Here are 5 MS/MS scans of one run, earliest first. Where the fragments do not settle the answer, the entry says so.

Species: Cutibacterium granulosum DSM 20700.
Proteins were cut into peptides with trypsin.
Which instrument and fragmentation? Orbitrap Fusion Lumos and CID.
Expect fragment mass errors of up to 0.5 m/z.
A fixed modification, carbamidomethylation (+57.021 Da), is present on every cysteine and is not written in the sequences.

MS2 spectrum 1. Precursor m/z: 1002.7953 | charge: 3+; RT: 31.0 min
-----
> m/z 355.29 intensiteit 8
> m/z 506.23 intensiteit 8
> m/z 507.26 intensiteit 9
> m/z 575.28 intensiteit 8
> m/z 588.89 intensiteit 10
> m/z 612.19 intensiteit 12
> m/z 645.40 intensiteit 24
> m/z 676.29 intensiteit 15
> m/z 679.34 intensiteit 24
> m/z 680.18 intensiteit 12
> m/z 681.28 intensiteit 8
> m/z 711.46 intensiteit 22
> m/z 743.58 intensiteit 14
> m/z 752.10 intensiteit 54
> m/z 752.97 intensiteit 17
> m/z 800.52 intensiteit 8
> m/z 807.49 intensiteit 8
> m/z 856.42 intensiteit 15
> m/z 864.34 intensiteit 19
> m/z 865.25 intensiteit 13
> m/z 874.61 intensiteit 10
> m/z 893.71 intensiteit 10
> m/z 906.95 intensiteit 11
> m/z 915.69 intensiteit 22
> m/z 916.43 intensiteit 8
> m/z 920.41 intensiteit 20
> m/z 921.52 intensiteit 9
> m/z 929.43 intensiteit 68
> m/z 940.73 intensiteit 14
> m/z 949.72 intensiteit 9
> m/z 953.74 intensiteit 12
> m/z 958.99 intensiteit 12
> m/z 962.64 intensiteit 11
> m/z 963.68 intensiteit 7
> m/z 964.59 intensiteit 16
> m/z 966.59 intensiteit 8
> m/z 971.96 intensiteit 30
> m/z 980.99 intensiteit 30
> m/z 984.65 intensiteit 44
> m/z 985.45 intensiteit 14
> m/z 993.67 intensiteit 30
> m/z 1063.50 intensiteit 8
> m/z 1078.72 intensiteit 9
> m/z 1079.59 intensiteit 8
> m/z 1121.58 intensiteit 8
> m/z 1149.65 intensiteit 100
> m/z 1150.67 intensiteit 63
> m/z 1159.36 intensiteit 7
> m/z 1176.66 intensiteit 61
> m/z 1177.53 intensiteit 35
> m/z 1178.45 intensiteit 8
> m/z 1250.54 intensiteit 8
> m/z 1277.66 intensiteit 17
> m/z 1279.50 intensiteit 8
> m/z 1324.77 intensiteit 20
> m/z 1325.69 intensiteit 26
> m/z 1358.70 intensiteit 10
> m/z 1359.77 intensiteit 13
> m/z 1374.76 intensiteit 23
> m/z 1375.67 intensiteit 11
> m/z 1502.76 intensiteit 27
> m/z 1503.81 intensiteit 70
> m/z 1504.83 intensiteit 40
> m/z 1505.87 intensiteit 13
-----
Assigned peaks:
  676.29 y7
  807.49 y8
  1176.66 y12
  588.89 y12++
  1277.66 y13
  1502.76 y15
  752.10 y15++
  929.43 y18++
  1250.54 y25++
  940.73 y27+++
  506.23 b4
  1078.72 b10
  1149.65 b11
  1374.76 b13
  1503.81 b14
  915.69 b17++
  1121.58 a11
  1150.67 b11 13C
  1177.53 y12 13C
  1375.67 b13 13C
  1504.83 b14 13C
Matches:
#1 ADYRPGTDTTAPQEPQTPSQGMTGQAGSR selected as M+1 [85%]
#2 other [15%]
Theoretical neutral mass: 3004.3581 Da
Measured neutral mass: 3005.364 Da (M+1 peak)

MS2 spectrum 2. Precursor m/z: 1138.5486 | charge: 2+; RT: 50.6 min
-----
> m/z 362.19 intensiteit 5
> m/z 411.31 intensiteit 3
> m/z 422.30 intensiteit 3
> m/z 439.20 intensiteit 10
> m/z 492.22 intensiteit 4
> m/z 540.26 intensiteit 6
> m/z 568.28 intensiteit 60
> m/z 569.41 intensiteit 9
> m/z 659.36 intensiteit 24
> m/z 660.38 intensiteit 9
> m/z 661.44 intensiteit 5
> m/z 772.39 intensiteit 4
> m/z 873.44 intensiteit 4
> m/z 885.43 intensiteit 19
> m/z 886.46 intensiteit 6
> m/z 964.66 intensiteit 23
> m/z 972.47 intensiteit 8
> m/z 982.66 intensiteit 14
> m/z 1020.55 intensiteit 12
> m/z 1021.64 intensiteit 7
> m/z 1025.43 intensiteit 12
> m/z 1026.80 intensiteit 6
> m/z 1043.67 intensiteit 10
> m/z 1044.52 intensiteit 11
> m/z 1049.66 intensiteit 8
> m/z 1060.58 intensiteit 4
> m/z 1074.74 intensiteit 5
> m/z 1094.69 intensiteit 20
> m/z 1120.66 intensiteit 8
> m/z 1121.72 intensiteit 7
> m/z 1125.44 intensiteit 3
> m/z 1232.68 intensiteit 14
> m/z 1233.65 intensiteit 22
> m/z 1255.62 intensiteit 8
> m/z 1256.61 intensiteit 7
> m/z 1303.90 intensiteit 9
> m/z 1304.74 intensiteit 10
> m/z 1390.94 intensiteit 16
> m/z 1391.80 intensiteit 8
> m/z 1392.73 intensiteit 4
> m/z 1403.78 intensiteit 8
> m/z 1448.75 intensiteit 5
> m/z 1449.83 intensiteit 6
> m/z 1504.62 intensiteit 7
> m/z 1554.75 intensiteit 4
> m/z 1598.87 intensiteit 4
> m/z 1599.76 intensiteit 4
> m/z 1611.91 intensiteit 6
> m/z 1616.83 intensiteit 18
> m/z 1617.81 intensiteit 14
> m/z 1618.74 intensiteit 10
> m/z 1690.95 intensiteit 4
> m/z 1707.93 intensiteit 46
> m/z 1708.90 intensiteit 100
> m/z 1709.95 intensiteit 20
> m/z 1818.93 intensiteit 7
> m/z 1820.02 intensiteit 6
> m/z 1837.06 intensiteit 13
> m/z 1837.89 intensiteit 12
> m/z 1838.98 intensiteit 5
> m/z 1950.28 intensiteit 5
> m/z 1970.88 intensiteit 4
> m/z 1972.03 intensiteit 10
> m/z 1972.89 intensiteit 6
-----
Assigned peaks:
  659.36 y7
  772.39 y8
  873.44 y9
  1020.55 y10
  1232.68 y12
  1303.90 y13
  1390.94 y14
  1707.93 y17
  1837.06 y18
  1094.69 y21++
  439.20 b4
  568.28 b5
  885.43 b8
  972.47 b9
  1043.67 b10
  1255.62 b12
  1616.83 b15
  1970.88 b19
  1690.95 y17-NH3
  1818.93 y18-H2O
  422.30 b4-NH3
  1025.43 b10-H2O
  1598.87 b15-H2O
  411.31 a4
  540.26 a5
  569.41 b5 13C
  660.38 y7 13C
  886.46 b8 13C
  1021.64 y10 13C
  1256.61 b12 13C
  1391.80 y14 13C
  1599.76 b15-H2O 13C
  1617.81 b15 13C
  1820.02 y18-H2O 13C
Matches:
#1 STHLEPGYSAPDFTLPAADGTK selected as M+1 [99%]
Theoretical neutral mass: 2274.0804 Da
Measured neutral mass: 2275.083 Da (M+1 peak)

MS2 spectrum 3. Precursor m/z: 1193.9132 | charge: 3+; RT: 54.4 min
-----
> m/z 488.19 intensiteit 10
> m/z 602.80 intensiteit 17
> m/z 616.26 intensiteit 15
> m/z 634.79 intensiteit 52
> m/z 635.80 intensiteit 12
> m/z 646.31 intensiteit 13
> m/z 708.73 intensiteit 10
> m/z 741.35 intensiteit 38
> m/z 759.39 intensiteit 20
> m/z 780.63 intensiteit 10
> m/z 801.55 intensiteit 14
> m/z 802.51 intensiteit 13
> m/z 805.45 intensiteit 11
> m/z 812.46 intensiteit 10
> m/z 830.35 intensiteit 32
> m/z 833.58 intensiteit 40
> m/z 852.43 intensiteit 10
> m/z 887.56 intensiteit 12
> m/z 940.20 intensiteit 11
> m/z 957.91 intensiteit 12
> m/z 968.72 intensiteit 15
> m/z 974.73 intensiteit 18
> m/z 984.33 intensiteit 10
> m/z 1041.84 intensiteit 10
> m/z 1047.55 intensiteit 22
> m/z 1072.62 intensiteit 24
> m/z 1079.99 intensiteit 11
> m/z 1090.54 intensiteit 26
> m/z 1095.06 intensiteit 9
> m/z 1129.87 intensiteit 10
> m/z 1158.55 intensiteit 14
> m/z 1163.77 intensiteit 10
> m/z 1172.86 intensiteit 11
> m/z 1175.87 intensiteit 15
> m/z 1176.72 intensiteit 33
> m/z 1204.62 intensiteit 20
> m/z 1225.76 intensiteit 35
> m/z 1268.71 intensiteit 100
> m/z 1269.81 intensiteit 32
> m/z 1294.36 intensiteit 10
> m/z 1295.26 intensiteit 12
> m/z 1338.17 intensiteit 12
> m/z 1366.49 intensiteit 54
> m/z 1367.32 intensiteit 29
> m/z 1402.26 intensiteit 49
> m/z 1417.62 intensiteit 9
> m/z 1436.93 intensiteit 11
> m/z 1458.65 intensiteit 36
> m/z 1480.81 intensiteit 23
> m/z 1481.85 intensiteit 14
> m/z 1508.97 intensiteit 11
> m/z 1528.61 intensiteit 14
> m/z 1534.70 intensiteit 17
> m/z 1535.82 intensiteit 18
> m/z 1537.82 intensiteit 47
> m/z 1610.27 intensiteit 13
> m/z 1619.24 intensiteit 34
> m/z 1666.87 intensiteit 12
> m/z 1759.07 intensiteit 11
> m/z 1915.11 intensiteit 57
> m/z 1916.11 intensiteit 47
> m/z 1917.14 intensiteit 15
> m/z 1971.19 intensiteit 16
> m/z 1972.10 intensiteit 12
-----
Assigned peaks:
  1268.71 y12
  634.79 y12++
  1480.81 y14
  741.35 y14++
  805.45 y15++
  1338.17 y26++
  1366.49 y27++
  1402.26 y28++
  1458.65 y29++
  1537.82 y31++
  1619.24 y32++
  1079.99 y32+++
  1610.27 y32-H2O++
  1666.87 y33-H2O++
  488.19 b5-H2O
  759.39 b8-H2O
  830.35 b9-H2O
  887.56 b10-H2O
  1417.62 b16-H2O
  646.31 b7-H2O or y18+++
  1269.81 y12 13C
  1481.85 y14 13C
Matches:
#1 GATIYGTLAGSGISADAHDIVQ[Deamidated]PDPSGYGQASAM[Oxidation]RK [70%]
#2 GATIYGTLAGSGISADAHDIVQPDPSGYGQ[Deamidated]ASAM[Oxidation]RK [20%]
Measured neutral mass: 3578.718 Da

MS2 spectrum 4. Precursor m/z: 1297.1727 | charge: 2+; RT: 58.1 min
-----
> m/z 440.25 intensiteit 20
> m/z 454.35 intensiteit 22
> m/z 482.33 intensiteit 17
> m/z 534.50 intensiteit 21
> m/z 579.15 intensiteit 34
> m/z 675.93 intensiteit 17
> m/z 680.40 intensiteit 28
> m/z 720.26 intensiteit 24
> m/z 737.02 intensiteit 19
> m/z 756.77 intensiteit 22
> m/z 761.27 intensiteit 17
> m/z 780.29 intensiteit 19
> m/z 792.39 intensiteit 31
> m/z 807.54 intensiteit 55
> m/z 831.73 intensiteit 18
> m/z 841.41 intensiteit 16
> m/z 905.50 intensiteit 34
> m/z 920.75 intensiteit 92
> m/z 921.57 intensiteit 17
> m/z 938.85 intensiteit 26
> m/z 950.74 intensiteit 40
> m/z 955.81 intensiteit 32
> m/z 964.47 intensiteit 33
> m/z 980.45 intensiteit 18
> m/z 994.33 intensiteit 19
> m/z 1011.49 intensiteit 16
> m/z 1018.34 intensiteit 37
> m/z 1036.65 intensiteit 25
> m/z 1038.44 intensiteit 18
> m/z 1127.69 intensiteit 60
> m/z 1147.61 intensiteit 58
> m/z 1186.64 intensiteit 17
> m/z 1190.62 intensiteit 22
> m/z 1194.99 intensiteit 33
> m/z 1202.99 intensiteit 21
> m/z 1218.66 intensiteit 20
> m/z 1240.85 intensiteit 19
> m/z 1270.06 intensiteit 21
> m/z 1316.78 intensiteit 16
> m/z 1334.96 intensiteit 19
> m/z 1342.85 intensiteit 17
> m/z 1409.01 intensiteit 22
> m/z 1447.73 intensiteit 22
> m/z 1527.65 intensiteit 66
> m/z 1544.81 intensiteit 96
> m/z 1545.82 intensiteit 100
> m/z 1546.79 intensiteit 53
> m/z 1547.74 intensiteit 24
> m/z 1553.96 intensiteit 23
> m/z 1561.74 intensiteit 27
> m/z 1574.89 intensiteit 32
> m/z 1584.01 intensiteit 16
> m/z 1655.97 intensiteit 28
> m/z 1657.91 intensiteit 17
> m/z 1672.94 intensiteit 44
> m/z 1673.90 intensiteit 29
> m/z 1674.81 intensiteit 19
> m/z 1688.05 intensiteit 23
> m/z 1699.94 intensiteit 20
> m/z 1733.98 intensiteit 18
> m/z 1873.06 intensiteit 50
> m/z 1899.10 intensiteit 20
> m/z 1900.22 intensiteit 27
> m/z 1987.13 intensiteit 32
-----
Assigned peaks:
  720.26 y7
  905.50 y9
  1147.61 y11
  1447.73 y14
  1544.81 y15
  1672.94 y16
  1899.10 y18
  482.33 b5
  807.54 b8
  920.75 b9
  1574.89 b15
  1688.05 b16
  1873.06 b18
  1655.97 y16-NH3
  454.35 a5
  921.57 b9 13C
  1545.82 y15 13C
  1673.90 y16 13C
  1900.22 y18 13C
Matches:
#1 LPEAAPDLIKPNSVELGQLCGADGK selected as M+1 [99%]
Theoretical neutral mass: 2591.3265 Da
Measured neutral mass: 2592.331 Da (M+1 peak)

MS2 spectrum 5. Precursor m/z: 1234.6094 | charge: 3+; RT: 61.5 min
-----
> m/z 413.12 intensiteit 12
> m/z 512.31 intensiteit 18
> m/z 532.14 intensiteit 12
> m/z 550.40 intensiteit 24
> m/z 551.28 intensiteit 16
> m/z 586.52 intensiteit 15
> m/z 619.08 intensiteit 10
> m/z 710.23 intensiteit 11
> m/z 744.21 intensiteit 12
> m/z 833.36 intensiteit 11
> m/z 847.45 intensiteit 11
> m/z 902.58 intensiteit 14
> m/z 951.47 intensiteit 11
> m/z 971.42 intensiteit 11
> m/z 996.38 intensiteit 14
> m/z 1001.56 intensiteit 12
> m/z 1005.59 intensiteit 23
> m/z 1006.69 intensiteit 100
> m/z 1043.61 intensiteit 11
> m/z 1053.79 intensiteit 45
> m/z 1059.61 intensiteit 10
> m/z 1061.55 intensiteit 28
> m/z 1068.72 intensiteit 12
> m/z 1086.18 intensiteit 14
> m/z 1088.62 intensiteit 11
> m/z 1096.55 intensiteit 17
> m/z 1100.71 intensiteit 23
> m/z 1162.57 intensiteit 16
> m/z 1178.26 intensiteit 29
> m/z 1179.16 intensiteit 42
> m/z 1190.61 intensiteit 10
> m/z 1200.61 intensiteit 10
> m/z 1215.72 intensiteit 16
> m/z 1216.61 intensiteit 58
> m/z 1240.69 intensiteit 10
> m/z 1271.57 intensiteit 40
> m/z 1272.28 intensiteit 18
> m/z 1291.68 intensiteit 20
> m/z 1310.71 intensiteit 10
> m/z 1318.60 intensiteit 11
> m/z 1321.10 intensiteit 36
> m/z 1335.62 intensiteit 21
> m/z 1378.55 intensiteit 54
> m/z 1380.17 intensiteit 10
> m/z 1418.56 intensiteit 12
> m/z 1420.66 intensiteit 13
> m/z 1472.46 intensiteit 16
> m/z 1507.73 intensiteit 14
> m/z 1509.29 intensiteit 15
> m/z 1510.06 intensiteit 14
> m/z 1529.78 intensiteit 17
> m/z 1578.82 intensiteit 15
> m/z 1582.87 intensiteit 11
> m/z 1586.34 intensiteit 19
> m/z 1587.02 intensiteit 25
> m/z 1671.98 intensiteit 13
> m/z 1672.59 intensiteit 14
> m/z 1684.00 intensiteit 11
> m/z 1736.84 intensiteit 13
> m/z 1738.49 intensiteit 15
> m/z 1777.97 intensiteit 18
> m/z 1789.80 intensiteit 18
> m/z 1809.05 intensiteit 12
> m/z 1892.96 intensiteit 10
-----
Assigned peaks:
  1215.72 y11
  1809.05 y18
  1096.55 y22++
  1178.26 y23++
  1271.57 y25++
  1321.10 y26++
  1378.55 y27++
  1586.34 y31++
  1736.84 y34++
  1061.55 b10
  1892.96 b18
  1272.28 b26++
  512.31 b5-H2O
  1578.82 b15-H2O
  1318.60 a13
  847.45 b8 or b16++
Matches:
#1 EVMGIDDSVDVSVYSPQAPLGGAVVGHHTGETVSYK selected as M+1 [85%]
#2 other [15%]
Theoretical neutral mass: 3699.7727 Da
Measured neutral mass: 3700.806 Da (M+1 peak)